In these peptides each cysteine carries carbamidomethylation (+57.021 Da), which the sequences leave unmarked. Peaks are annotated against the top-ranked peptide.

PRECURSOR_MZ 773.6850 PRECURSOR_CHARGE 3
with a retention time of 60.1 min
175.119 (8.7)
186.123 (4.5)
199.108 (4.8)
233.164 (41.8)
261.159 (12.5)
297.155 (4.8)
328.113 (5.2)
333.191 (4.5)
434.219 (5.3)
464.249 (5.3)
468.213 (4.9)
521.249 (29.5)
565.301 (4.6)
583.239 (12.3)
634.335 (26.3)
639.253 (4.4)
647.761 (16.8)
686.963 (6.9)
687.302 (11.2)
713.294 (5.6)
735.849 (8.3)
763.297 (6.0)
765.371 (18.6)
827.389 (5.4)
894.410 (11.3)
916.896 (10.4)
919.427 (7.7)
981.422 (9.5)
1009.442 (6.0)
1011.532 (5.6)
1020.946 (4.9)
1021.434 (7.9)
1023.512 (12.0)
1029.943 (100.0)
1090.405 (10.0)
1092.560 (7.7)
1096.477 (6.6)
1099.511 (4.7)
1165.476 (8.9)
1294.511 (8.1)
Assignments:
  1029.94 y17^2
  233.16 a2
  521.25 y4
  634.34 y5
  765.37 y6
  261.16 b2
  894.41 y7
  687.30 y17^3 M+1
  916.90 y15^2
  981.42 y16^2
  175.12 y1
  1021.43 y17-NH3^2
  686.96 y17^3
  1096.48 y9
  1009.44 y8
  434.22 y3
  1020.95 y17-H2O^2
Candidates, best first:
* FLPENTRDSYSDEMLSCVR (99%)
Calculated monoisotopic mass: 2318.0307 Da; Intensity explained: 66%; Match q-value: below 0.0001; From protein: Uncharacterized protein (A0A7M7Q3P4); Protein positions: 543-561; Precursor neutral mass: 2318.033 Da

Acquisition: The specimen is from Nasonia vitripennis. Protease used: trypsin. Instrument for these spectra: Q Exactive HF.